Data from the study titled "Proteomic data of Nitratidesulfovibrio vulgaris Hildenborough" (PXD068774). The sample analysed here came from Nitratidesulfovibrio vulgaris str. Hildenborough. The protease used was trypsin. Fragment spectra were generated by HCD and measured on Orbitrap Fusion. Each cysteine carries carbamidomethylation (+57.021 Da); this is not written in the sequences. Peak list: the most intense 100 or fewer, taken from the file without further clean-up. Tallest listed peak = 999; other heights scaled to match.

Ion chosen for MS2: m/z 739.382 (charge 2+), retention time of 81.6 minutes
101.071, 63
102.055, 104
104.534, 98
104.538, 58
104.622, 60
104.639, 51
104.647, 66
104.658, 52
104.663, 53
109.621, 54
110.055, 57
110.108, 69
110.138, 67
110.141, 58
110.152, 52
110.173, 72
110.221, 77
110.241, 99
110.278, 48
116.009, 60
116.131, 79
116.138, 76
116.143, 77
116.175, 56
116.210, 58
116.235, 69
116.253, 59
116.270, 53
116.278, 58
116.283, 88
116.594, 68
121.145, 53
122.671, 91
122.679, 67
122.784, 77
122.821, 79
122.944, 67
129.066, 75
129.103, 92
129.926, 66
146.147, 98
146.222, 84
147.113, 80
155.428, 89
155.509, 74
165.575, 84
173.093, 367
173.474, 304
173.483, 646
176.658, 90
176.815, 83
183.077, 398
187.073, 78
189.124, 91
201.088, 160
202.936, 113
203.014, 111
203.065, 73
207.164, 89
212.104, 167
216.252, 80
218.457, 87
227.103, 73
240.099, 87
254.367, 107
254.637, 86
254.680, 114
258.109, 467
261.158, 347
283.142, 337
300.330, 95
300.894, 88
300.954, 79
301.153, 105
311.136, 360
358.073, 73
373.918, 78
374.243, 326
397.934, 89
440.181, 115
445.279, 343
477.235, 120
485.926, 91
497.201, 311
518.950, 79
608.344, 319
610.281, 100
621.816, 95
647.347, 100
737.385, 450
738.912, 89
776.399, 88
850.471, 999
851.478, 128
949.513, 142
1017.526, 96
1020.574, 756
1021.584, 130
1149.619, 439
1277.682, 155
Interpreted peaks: 147.113 (y1); 261.158 (y2); 374.243 (y3); 445.279 (y4); 608.344 (y5); 737.385 (y6); 850.471 (y7); 1020.574 (y9); 1149.619 (y10); 1277.682 (y12); 201.088 (b2); 258.109 (b3); 129.103 (y1-H2O); 183.077 (b2-H2O); 240.099 (b3-H2O); 311.136 (b4-H2O); 440.181 (b5-H2O); 497.201 (b6-H2O); 610.281 (b7-H2O); 102.055 (a1); 173.093 (a2); 101.071 (int. AG-CO); 129.066 (int. AG); 187.073 (int. EG); 477.235 (int. IEYA); 851.478 (y7 13C); 1021.584 (y9 13C)
Ranked matches:
1) EAGAEGIIEYALNK [high, 99%]
PTMs: none | Formula: C65H104N16O23 | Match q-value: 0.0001 | Species: Nitratidesulfovibrio vulgaris | Neutral mass: 1476.749 Da | Order taken from the database: E1-A2, G6-I7